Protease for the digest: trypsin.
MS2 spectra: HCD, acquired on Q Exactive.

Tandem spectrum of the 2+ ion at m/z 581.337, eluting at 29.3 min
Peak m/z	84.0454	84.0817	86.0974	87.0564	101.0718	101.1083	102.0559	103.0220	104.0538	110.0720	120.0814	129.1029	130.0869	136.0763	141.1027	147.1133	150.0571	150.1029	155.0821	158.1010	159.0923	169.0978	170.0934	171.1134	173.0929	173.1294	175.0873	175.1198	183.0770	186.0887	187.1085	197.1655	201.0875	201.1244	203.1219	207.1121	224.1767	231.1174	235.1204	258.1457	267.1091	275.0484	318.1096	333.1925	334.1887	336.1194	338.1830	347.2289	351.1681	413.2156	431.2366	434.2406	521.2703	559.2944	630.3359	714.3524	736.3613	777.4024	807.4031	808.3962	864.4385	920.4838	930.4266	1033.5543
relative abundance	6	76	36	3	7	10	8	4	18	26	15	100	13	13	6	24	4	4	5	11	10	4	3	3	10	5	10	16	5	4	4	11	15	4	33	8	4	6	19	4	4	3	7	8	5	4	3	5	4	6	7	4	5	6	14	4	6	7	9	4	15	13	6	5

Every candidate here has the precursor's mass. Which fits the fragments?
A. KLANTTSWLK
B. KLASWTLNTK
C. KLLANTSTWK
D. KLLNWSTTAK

C, which is KLLANTSTWK.

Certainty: 99%
Peaks accounted for:
- immonium K-NH3, 84.0817
- immonium L/I, 86.0974
- immonium N, 87.0564
- a1, 101.1083
- y1-H2O, 129.1029
- y1-NH3, 130.0869
- y1, 147.1133
- immonium W, 159.0923
- b2-H2O, 224.1767
- y2, 333.1925
- y3, 434.2406
- y4, 521.2703
- y6, 736.3613
- y7, 807.4031
- y8, 920.4838
- y9, 1033.5543
Another precursor seems to contribute: EAVSFAQGQAR, charge 2, m/z 582.30; its peaks: y1 175.1198, b2 201.0875, y4 431.2366, y5 559.2944, y6 630.3359, y7 777.4024, y8 864.4385